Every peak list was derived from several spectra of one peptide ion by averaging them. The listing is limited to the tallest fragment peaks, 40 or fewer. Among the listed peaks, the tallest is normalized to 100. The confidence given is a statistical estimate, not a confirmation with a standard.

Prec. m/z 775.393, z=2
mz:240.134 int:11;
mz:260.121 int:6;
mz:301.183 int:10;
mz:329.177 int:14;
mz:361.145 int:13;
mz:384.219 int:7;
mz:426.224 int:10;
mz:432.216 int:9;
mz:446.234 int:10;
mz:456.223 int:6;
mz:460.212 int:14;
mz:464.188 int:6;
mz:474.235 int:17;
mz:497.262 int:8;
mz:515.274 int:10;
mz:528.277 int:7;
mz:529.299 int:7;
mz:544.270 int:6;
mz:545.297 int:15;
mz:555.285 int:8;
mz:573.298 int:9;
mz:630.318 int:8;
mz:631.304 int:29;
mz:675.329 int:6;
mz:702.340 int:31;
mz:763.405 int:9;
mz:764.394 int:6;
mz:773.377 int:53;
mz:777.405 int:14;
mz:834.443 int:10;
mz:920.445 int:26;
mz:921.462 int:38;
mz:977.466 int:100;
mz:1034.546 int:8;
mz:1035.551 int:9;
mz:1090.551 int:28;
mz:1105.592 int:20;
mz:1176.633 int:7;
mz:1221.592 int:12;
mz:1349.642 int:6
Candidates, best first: {"VTGAMIGFAASSAGPGR": "99%"}
Modified residues: none
Elemental formula: C66H108N20O21S
Calculated mass: 1548.7719 Da
Assignments:
| m/z | ion |
|---|---|
| 977.466 | y11 |
| 773.377 | y9 |
| 702.340 | y8 |
| 631.304 | y7 |
| 1090.551 | y12 |
| 920.445 | y10 |
| 545.297 | a6 |
| 460.212 | b5 |
| 329.177 | b4 |
| 361.145 | TGAM internal |
| 1221.592 | b14 |
| 240.134 | b3-18 |
| 301.183 | a4 |
| 573.298 | b6 |
| 432.216 | a5 |
| 555.285 | b6-18 |
| 630.318 | b7 |
| 675.329 | y15^2 |
| 1349.642 | y15 |
| 544.270 | y6 |

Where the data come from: Sample organism: Zea mays. Which fragmentation method? CID.